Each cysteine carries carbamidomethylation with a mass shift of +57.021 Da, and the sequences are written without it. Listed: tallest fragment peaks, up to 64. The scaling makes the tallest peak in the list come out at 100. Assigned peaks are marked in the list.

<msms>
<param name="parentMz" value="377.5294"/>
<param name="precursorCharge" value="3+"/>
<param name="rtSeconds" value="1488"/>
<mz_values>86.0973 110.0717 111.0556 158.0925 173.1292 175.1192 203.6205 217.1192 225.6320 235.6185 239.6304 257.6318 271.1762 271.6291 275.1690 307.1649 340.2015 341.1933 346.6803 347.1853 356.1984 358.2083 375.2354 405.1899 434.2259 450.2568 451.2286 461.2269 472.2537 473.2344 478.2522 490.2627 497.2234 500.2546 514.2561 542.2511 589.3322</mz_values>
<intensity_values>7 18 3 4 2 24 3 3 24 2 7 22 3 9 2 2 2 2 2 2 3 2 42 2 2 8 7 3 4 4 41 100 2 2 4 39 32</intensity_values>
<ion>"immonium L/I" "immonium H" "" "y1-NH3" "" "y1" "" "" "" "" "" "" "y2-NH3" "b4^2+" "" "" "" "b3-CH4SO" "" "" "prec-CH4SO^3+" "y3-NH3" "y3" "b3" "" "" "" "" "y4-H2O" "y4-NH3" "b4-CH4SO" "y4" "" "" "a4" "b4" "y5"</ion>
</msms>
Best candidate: M[Oxidation]RTHVDSLR
Match probability: 99%
Modified residues: oxidation on M1 | Share of listed intensity explained: 77% | Bond coverage: 5 of 8 | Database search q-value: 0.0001 | Residues the ladder does not order: M1-T3, S7-L8

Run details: Digest: trypsin. The spectra were recorded on Q Exactive Plus.